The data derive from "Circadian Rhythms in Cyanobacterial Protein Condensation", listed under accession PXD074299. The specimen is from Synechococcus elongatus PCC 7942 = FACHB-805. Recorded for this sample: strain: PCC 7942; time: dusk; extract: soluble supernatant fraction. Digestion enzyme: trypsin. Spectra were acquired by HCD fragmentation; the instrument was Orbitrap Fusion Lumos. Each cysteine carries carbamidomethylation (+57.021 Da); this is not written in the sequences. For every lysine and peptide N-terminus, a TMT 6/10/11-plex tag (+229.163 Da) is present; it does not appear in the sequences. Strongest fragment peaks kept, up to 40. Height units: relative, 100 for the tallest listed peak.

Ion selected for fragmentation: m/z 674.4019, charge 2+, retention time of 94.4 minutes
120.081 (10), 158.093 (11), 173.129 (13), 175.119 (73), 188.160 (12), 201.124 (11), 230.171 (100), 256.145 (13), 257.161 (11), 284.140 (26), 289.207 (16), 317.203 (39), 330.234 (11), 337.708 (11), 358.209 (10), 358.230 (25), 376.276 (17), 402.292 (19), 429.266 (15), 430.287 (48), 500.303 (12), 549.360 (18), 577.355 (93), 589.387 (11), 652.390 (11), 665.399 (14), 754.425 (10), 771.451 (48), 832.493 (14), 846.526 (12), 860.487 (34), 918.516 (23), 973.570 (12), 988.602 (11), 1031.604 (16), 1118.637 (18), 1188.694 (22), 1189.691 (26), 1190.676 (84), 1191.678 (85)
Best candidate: SLFPWLTVR
Probability correct: 99%
Other contenders: none close
Elemental formula: C63[13C]4H103N14[15N]O14 | Precursor error: -1.6 ppm | Backbone bonds with an ion: 6 of 8 | Source protein: Bicarbonate transport ATP-binding protein CmpC (cmpC, Q55107) | Protein positions: 88-96 | Taxon: Synechococcus elongatus | Termini: one end was not made by the enzyme
Ion assignments:
| m/z | ion |
|---|---|
| 120.081 | imm F |
| 158.093 | y1-17 |
| 173.129 | internal-TV-28 |
| 175.119 | y1 |
| 201.124 | internal-TV |
| 230.171 | tag ion |
| 256.145 | internal-PW-28 |
| 257.161 | y2-17 |
| 284.140 | internal-PW |
| 289.207 | a1 |
| 317.203 | b1 |
| 358.209 | y3-17 |
| 402.292 | a2 |
| 430.287 | b2 |
| 549.360 | a3 |
| 577.355 | b3 |
| 665.399 | p-18^2 |
| 754.425 | y6-17 |
| 771.451 | y6 |
| 832.493 | a5 |
| 860.487 | b5 |
| 918.516 | y7 |
| 973.570 | b6 |
| 1031.604 | y8 |